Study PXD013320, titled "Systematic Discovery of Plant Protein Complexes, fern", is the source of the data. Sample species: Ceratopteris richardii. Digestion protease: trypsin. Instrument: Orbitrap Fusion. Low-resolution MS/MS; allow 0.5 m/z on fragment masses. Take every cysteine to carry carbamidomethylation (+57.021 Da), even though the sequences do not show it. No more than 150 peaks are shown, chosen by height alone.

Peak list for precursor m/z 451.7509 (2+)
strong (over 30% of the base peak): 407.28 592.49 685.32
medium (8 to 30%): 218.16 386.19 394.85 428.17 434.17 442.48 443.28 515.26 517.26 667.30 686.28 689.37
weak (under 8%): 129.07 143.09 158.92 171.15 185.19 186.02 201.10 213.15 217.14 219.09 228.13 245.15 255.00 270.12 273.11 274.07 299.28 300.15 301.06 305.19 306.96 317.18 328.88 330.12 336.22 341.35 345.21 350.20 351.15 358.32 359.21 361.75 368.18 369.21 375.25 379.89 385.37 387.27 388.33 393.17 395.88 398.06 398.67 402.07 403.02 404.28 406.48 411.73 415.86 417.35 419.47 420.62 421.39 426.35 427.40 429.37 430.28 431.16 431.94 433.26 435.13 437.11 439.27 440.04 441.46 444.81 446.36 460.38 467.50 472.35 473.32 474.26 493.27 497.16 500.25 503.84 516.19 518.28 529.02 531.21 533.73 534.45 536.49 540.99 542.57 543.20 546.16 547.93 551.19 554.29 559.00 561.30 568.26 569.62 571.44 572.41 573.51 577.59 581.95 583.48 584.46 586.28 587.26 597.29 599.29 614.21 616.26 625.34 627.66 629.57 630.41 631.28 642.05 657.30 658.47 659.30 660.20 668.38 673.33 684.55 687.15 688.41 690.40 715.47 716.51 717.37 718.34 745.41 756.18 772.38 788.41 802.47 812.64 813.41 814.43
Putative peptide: GGASLEAVKA
P(correct): 99%
Formula: C38H67N11O14
Intensity explained: 44%
Cleavages seen: 8 of 9
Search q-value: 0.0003
From protein: Phosphoribulokinase (KP509_27G016700, A0A8T2RE54)
Taxon: Ceratopteris richardii
Measured neutral mass: 901.487 Da
Residues the ladder does not order: none
Assignments: 218.16 = y2 | 317.18 = y3 | 388.33 = y4 | 517.26 = y5 | 630.41 = y6 | 717.37 = y7 | 394.85 = y8++ | 273.11 = b4 | 386.19 = b5 | 515.26 = b6 | 586.28 = b7 | 685.32 = b8 | 813.41 = b9 | 407.28 = b9++ | 500.25 = y5-NH3 | 368.18 = b5-H2O | 667.30 = b8-H2O | 245.15 = a4 | 442.48 = precursor-H2O++ | 387.27 = b5 isotope | 516.19 = b6 isotope | 518.28 = y5 isotope | 587.26 = b7 isotope | 631.28 = y6 isotope | 668.38 = b8-H2O isotope | 686.28 = b8 isotope | 814.43 = b9 isotope